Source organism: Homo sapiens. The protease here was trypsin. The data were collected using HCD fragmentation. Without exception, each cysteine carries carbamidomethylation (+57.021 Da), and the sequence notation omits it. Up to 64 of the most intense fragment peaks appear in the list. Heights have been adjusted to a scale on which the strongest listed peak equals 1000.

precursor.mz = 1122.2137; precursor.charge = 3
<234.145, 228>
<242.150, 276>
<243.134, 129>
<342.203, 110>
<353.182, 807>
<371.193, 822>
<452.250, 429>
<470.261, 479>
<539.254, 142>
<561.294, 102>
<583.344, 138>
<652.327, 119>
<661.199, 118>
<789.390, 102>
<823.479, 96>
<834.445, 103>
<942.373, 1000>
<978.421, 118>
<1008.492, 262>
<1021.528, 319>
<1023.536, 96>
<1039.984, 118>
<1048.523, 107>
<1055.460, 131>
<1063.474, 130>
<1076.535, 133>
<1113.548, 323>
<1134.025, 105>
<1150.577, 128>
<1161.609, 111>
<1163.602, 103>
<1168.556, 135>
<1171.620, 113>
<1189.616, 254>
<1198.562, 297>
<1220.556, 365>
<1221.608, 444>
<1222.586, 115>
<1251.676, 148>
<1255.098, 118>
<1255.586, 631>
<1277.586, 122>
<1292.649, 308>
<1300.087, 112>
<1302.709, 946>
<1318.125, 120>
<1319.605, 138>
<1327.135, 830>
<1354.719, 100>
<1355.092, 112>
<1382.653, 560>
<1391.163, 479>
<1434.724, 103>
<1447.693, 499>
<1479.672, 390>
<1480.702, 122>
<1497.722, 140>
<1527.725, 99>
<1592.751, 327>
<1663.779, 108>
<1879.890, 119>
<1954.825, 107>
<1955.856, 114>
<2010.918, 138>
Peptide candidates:
- ELQVLQGSLETSAQSEANWAAEFAELEKER as its M+1 isotope | 90%
PTMs: none; Calculated mass: 3362.6266 Da; Bond coverage: 17 of 29; From protein: Huntingtin-interacting protein 1 (HIP1, O00291); Species: Homo sapiens; Precursor neutral mass: 3363.619 Da (M+1 peak)
Annotated peaks: y4 561.294 | y8 1021.528 | y9 1150.577 | y10 1221.608 | y11 1292.649 | y13 1592.751 | y14 1663.779 | y16 1879.890 | y18(2+) 1039.984 | y20(2+) 1134.025 | y21(2+) 1198.562 | y22(2+) 1255.098 | y24(2+) 1327.135 | y25(2+) 1391.163 | y26(2+) 1447.693 | b2 243.134 | b3 371.193 | b4 470.261 | b5 583.344 | y24-H2O(2+) 1318.125 | y25-NH3(2+) 1382.653 | b3-H2O 353.182 | b4-H2O 452.250 | int LQ 242.150